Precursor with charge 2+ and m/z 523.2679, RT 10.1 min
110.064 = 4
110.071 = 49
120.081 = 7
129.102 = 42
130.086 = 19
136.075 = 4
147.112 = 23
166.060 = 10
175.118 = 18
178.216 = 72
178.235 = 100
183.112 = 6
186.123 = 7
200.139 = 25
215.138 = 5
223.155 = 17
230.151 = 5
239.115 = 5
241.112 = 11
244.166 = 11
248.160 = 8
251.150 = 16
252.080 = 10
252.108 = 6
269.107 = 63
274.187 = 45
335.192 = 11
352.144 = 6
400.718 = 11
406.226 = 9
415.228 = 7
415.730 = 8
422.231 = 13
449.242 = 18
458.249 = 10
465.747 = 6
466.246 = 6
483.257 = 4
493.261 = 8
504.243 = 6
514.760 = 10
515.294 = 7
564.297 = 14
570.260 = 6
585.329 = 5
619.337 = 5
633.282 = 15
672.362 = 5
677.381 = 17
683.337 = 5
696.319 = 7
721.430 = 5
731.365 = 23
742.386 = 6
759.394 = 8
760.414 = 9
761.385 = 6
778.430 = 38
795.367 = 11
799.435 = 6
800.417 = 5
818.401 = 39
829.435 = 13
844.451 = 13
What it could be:
1. NLGKEDDVR	almost certain, 99%
Mods: none
Matched intensity: 17%
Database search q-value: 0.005
Protein: Small ribosomal subunit protein eS6y (RPS6B, P51430)
Precursor neutral mass: 1044.521 Da
Identified fragments: 175.118 y1, 274.187 y2, 504.243 y4, 633.282 y5, 761.385 y6, 818.401 y7, 466.246 y8^2+, 200.139 a2, 514.760 p-NH3^2+

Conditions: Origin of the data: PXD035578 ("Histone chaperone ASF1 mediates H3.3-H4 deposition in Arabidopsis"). The sample analysed here came from Arabidopsis thaliana. Experimental condition: strain: Col-0; method: IP-MS, 140 min gradient, Orbitrap. Protease for the digest: trypsin. Which fragmentation method? HCD.